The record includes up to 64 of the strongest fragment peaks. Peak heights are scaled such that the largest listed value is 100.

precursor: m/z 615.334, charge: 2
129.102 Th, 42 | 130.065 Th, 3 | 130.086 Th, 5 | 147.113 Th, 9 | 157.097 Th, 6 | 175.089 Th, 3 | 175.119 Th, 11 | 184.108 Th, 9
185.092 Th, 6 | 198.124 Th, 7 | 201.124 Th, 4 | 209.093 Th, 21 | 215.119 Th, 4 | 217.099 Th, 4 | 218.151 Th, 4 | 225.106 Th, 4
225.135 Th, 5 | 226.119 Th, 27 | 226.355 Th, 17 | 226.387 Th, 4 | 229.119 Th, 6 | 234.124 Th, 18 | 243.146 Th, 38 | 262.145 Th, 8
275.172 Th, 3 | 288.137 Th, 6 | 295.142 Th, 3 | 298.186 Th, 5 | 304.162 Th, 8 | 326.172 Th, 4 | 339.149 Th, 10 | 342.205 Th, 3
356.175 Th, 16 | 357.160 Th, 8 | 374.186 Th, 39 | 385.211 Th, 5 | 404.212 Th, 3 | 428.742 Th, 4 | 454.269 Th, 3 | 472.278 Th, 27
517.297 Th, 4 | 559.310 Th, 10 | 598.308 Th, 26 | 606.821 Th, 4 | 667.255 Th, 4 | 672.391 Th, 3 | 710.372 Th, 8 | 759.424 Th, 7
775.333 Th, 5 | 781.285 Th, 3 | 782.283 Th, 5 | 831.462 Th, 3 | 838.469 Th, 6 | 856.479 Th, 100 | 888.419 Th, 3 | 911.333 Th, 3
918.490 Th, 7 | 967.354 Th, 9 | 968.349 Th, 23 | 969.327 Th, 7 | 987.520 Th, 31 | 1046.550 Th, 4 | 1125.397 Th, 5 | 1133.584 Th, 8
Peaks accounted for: y1-H2O (129.102), y1-NH3 (130.086), y1 (147.113), int(PS-CO) (157.097), int(PS) (185.092), int(SL) (201.124), b2-H2O (225.135), b2-NH3 (226.119), int(ID) (229.119), b2 (243.146), int(PID) (326.172), b3-H2O (356.175), b3-NH3 (357.160), b3 (374.186), int(PSLS) (385.211), y8++ (428.742), y4-H2O (454.269), y4 (472.278), y5 (559.310), parent-NH3++ (606.821), y6 (672.391), y7 (759.424), y8-H2O (838.469), y8 (856.479), y9 (987.520)
Likeliest peptide: NKMPSLSPIDK
Probability correct: 0.99
Not ruled out: nothing close
Chemical formula: C53H92N14O17S | Theoretical neutral mass: 1228.6486 Da | Share of listed intensity explained: 59% | Cleavages seen: 7 of 10 | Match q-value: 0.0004 | Organism: Homo sapiens | Observed mass: 1228.653 Da

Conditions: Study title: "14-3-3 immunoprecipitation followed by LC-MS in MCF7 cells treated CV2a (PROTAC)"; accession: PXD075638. This sample is of Homo sapiens origin. Experimental condition: strain: MCF7; material: cells; extract: pan-14-3-3 immunoprecipitation. Protease used: trypsin. Spectra were recorded on Orbitrap Exploris 480 using HCD fragmentation.